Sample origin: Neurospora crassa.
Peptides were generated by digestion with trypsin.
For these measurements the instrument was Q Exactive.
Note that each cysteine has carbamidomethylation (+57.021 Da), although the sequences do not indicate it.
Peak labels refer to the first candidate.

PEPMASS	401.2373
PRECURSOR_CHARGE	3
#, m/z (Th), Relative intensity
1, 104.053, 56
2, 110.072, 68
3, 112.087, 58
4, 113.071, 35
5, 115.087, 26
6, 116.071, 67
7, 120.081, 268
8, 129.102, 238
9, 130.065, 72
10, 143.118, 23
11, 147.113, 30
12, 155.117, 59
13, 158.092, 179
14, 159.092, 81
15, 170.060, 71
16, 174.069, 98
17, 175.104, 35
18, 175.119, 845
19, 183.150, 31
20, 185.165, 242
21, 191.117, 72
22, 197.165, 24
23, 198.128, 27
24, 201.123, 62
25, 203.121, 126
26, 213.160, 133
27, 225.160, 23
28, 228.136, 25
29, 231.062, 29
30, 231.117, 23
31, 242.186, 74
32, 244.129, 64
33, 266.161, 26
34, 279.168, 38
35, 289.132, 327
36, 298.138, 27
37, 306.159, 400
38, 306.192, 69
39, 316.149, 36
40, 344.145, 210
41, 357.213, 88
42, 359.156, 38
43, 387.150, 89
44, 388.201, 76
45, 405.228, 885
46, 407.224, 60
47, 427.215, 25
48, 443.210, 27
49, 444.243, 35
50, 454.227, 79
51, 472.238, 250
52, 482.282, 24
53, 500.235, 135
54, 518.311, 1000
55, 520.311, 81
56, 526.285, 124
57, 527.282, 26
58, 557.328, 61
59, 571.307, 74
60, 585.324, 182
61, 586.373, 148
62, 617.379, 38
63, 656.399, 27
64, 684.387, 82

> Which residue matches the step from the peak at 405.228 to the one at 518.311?
With a residue mass of 113.084, leucine or isoleucine (L/I) matches the gap of 113.083.

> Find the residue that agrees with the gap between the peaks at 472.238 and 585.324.
They sit 113.086 apart, and that matches leucine or isoleucine (L/I) (residue mass 113.084).

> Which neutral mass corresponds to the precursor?
Applying (m/z − 1.00728) × 3 yields 1200.690 Da.

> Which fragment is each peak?
518.311 (y4+); 405.228 (y3+); 175.119 (y1+); 306.159 (y2+); 289.132 (y2-NH3+); 472.238 (b4+); 185.165 (internal LV-CO); 344.145 (internal DDL); 585.324 (b5+); 158.092 (y1-NH3+); 213.160 (internal LV); 203.121 (internal VM-CO); 357.213 (b3+); 684.387 (b6+); 454.227 (b4-H2O+); 388.201 (y3-NH3+); 242.186 (b2+); 244.129 (internal KD); 557.328 (a5+); 112.087 (Imm-R-NH3); 104.053 (Imm-M); 359.156 (internal KDD); 617.379 (y5+); 444.243 (a4+); 231.062 (internal DD); 656.399 (a6+); 443.210 (internal DDLV); 231.117 (internal VM); 225.160 (b2-NH3+)

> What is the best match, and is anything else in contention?
LKDDLVIVMR (0.98)

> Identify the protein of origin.
Phospho-2-dehydro-3-deoxyheptonate aldolase (aro-6, Q7S715), residues 89 to 98.